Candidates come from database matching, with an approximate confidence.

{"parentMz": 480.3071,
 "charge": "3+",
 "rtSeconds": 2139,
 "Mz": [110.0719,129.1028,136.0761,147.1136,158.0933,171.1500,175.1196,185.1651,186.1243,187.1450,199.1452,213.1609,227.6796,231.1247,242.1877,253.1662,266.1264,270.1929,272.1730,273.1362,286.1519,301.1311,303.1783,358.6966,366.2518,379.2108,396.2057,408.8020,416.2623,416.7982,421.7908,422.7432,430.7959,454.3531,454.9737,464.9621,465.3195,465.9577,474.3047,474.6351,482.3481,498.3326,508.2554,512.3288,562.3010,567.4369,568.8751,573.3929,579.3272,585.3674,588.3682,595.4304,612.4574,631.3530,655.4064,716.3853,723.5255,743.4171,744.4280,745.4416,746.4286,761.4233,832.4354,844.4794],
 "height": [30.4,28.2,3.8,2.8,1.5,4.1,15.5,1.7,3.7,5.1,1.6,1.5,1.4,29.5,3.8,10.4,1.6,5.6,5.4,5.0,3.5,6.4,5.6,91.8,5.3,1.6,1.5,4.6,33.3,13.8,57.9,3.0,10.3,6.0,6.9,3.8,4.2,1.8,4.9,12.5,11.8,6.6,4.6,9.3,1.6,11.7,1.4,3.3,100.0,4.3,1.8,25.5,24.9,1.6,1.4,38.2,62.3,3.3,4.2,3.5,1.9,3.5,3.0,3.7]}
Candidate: LRLVLKHYLQR - 0.99
Calculated monoisotopic mass: 1437.8932 Da; Bond coverage: 8 of 10; Species: Homo sapiens; Residues the ladder does not order: L1-R2, L3-V4
Fragment annotation:
  579.33 y4
  358.70 y5 2+
  723.53 b6
  421.79 b7-H2O 2+
  716.39 y5
  416.26 y3
  110.07 immonium H
  595.43 b5
  175.12 y1
  474.64 parent-NH3 3+
  482.35 b4
  567.44 a5
  253.17 b2-NH3
  430.80 b7 2+
  512.33 b8 2+
  301.13 int HY
  454.35 a4
  303.18 y2
  270.19 b2
  366.25 b3-NH3
  273.14 int HY-CO
  474.30 parent-H2O 3+
  585.37 y9 2+
  465.32 b4-NH3
  136.08 immonium Y
  242.19 int LK
  844.48 y6
  286.15 y2-NH3
  422.74 y6 2+
  185.17 int LV-CO
  562.30 y4-NH3
  158.09 y1-NH3
  213.16 int LV
  568.88 b9 2+

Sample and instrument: Material from Homo sapiens was analysed. The proteins underwent trypsin digestion. Fragmentation mode: HCD.